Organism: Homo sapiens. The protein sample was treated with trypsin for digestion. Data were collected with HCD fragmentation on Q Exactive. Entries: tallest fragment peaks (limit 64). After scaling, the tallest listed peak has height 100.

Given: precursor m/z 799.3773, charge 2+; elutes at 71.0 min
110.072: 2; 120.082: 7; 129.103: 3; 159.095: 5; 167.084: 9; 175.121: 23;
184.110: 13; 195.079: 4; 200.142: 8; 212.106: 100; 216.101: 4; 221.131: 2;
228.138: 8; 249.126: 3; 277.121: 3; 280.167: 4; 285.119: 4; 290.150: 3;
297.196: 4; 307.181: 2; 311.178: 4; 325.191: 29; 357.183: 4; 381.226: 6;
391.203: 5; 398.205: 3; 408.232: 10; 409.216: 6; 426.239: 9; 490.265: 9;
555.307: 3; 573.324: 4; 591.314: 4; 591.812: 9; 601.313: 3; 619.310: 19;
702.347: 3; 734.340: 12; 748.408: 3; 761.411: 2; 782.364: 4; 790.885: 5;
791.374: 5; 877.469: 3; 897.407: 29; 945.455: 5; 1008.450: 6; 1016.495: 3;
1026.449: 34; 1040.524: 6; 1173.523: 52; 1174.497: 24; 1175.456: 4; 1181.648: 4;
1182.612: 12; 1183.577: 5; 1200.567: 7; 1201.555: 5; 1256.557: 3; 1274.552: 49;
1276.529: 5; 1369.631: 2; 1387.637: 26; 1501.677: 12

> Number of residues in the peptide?
12 residues.

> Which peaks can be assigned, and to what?
imm. F = 120.082 | imm. W = 159.095 | y1 = 175.121 | a2 = 184.110 | b2-NH3 = 195.079 | b2 = 212.106 | y3-NH3 = 357.183 | y6 = 748.408 | y7 = 877.469 | y8 = 1040.524 | y9 = 1200.567 | y10-NH3 = 1369.631

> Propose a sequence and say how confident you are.
#1 NPWC[Carbamidomethyl]YENFIQAR [almost certain, 99%]

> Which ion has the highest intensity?
The annotation at m/z 212.106 is b2, which stands for the first 2 residues (NP), charge 1+.

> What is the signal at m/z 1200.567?
The peak at m/z 1200.567 is the ion y9, which here means the last 9 residues (CYENFIQAR), charge 1+.